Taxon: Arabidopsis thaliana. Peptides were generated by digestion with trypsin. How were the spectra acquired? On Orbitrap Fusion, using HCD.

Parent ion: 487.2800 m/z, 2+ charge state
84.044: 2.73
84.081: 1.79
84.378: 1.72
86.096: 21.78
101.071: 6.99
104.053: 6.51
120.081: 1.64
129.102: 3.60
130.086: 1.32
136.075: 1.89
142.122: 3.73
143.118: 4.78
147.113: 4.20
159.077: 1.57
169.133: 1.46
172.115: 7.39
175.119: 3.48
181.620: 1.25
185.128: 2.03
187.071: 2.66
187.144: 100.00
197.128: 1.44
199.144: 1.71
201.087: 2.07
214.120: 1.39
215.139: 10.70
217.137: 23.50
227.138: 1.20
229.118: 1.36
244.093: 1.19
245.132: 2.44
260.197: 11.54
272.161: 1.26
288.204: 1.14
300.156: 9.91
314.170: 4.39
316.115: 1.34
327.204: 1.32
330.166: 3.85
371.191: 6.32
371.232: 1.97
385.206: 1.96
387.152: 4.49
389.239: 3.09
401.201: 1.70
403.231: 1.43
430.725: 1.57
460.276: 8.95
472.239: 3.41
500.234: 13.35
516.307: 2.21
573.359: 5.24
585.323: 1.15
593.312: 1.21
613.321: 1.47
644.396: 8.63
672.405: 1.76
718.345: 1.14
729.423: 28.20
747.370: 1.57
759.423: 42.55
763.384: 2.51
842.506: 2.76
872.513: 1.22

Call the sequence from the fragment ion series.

The neutral mass of the precursor (m/z 487.2800, 2+) is 972.545 Da.

y ions in order from the C-terminus, measured from water plus a proton (19.018):
y1 147.113: +128.095 = K
y2 260.197: +113.084 = L/I
y3 389.239: +129.042 = E
y4 460.276: +71.037 = A
y5 573.359: +113.083 = L/I
y6 644.396: +71.037 = A
y7 759.423: +115.027 = D
y8 872.513: +113.090 = L/I
Beyond the last y ion, up to the whole peptide (MH+): 101.04 = T

b ions, from the N-terminus, starting at a proton (1.007):
b2 215.139: +214.132 = perhaps L/I + T (order unknown)
b3 330.166: +115.027 = D
b4 401.201: +71.035 = A
b6 585.323: +184.122 = perhaps A + L/I (order unknown)
Step from the last b ion to MH+ less water: 370.22 = a gap (residues unknown)

For the matched peptide, TIDAIAEIK, the calculated mass is 972.549 Da. The ladders do not distinguish L from I.

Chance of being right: 99%
Peak labels: 84.044 = E-H2O immonium | 84.081 = K-NH3 immonium | 86.096 = L/I immonium | 129.102 = y1-H2O | 130.086 = y1-NH3 | 147.113 = y1 | 159.077 = DA-CO internal | 185.128 = AI internal | 187.071 = DA internal | 187.144 = a2 | 197.128 = b2-H2O | 201.087 = AE internal | 215.139 = b2 | 229.118 = ID internal | 260.197 = y2 | 300.156 = IDA internal | 314.170 = IAE internal | 330.166 = b3 | 371.191 = DAIA internal | 371.232 = y3-H2O | 385.206 = AIAE internal | 389.239 = y3 | 401.201 = b4 | 460.276 = y4 | 573.359 = y5 | 585.323 = b6 | 644.396 = y6 | 759.423 = y7 | 872.513 = y8